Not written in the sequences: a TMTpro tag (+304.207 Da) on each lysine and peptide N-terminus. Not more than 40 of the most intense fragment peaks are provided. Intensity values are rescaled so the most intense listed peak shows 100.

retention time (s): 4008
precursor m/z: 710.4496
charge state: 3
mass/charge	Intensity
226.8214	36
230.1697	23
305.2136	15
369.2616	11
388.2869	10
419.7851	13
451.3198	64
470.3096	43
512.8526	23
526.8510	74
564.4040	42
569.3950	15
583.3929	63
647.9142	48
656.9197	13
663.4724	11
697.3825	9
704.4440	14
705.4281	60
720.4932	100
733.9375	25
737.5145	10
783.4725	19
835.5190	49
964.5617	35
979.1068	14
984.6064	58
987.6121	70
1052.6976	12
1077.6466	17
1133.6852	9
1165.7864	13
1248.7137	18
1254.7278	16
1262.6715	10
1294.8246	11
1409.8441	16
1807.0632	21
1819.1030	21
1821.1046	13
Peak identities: y1 +K at 451.32 | y2 +L at 564.40 | y3 +V at 663.47 | y4 +G at 720.49 | y5 +N[Deamidated] at 835.52 | y6 +E at 964.56 | y7 +I at 1077.65 | b1 +K at 737.51 | b1 2+ at 369.26 | b2 2+ +T at 419.79 | b3 2+ +T at 470.31 | b4 +L at 1052.70 | b4 2+ at 526.85 | b5 +I at 1165.79 | b5 2+ at 583.39 | b6 +E at 1294.82 | b6 2+ at 647.91 | b7 +N[Deamidated] at 1409.84 | b7 2+ at 705.43 | b8 2+ +G at 733.94 | b9 2+ +V at 783.47 | prec-H2O 3+ at 704.44 | whole tag at 305.21
Sequence: KTTLIEN[Deamidated]GVLK
Match confidence: 99%
Share of listed intensity explained: 67%
Bond coverage: 10 of 10
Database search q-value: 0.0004
Protein match: Putative Zn-dependent protease (tldD, Q6MPA1)
Organism: Bdellovibrio bacteriovorus
Precursor neutral mass: 2128.327 Da
Order not fixed by the main ion series: none

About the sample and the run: Enzyme used for proteolysis: trypsin. The instrument used was Orbitrap Fusion Lumos.